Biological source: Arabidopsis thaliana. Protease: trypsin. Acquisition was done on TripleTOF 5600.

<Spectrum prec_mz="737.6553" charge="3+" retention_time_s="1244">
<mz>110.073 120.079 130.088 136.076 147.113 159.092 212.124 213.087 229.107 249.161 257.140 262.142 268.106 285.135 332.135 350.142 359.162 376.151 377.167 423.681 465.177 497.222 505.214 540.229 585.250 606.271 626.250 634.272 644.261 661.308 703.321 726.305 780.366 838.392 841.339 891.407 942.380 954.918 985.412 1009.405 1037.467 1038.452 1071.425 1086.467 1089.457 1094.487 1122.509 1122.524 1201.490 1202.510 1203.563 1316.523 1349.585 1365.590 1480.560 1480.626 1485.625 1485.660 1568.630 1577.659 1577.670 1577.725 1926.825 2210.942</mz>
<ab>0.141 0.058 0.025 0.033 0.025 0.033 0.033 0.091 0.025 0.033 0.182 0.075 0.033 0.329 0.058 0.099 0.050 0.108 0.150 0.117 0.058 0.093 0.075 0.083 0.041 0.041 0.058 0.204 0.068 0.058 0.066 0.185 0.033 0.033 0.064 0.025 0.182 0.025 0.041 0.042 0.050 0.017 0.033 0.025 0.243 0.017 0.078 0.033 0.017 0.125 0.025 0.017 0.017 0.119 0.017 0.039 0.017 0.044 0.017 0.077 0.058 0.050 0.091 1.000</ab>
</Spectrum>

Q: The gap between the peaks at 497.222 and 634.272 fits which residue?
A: gap=137.050; residue=histidine (H); residue mass=137.059

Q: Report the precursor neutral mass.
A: Result 2209.944 Da; calc: (m/z − 1.00728) × 3.

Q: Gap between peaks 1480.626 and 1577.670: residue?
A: A residue mass of 97.053, that of proline (P), matches the observed gap of 97.044.

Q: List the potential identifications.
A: HFPDHPDYLFTDWYDDK (99%)

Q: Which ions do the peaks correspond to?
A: imm. H 110.073 | imm. F 120.079 | y(1)-NH3 130.088 | imm. Y 136.076 | y(1) 147.113 | imm. W 159.092 | int PD 213.087 | a(2) 257.140 | y(2) 262.142 | b(2) 285.135 | y(3)-H2O 359.162 | int PDY 376.151 | y(3) 377.167 | b(7) 2+ 423.681 | int DWY 465.177 | b(4) 497.222 | b(8) 2+ 505.214 | y(4) 540.229 | b(5) 634.272 | y(5) 726.305 | y(6) 841.339 | y(7) 942.380 | y(15)-H2O 2+ 954.918 | b(8) 1009.405 | y(16) 2+ 1037.467 | y(8)-H2O 1071.425 | y(8) 1089.457 | b(9) 1122.509 | y(10) 1365.590 | y(11) 1480.626 | b(12) 1485.660 | y(12) 1577.670 | y(15) 1926.825 | precursor 2210.942

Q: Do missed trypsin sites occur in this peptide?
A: There are none.

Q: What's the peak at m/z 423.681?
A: m/z 423.681 is identified as b(7) 2+, representing the first 7 residues (HFPDHPD), charge 2+.